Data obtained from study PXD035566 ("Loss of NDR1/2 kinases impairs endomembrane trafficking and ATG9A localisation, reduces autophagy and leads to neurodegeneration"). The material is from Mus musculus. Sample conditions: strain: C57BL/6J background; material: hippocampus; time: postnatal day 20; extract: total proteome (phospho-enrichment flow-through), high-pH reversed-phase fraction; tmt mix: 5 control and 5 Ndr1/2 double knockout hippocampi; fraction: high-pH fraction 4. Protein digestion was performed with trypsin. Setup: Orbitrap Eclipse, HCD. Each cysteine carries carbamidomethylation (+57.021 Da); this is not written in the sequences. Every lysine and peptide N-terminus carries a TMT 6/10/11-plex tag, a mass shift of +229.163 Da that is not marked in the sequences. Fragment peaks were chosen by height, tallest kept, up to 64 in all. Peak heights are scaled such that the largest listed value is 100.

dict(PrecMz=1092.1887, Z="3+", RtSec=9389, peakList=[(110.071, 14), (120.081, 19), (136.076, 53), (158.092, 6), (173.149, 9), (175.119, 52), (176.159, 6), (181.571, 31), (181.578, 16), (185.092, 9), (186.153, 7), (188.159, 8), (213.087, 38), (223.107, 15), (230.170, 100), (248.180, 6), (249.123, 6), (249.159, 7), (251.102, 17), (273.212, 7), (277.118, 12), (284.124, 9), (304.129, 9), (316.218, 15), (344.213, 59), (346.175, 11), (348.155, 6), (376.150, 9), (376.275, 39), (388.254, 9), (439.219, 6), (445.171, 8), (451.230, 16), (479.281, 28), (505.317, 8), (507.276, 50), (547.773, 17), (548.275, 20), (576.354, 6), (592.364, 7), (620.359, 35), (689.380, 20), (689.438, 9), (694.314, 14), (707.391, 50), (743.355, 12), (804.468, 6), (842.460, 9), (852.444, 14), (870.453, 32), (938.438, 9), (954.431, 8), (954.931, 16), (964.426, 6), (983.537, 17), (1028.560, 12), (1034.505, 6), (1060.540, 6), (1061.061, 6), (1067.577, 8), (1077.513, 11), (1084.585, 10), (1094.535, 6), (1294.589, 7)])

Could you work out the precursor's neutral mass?
The m/z less the proton mass (1.00728), all multiplied by 3, is 3273.544 Da.

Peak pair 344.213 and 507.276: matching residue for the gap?
gap=163.063; residue=tyrosine (Y); residue mass=163.063

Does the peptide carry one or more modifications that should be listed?
No, nothing to report.

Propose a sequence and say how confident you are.
1. NYLSYLTAPDYSAFETDIMRNEFER [0.99]

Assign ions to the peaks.
120.081 → immonium F
136.076 → immonium Y
158.092 → y1-NH3
175.119 → y1
185.092 → int(PD-CO)
213.087 → int(PD)
223.107 → int(SY-CO)
230.170 → cleaved tag
249.123 → int(FE-CO)
251.102 → int(SY)
277.118 → int(FE)
284.124 → int(APD)
316.218 → a1
344.213 → b1
348.155 → int(AFE)
376.150 → int(PDY)
451.230 → y3
479.281 → a2
507.276 → b2
547.773 → y8++
548.275 → y8++ isotope
592.364 → a3
620.359 → b3
689.380 → b4-H2O
694.314 → y5
707.391 → b4
842.460 → a5
852.444 → b5-H2O
870.453 → b5
954.431 → y15++
954.931 → y15++ isotope
964.426 → y7-NH3
983.537 → b6
1077.513 → y8-NH3
1084.585 → b7
1094.535 → y8

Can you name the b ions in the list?
b1, b2, b3, b4, b5, b6 and b7.

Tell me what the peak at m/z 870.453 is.
The m/z 870.453 peak is b5, meaning the first 5 residues (NYLSY), charge 1+.

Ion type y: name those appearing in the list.
y1, y3, y5, y8 and y15.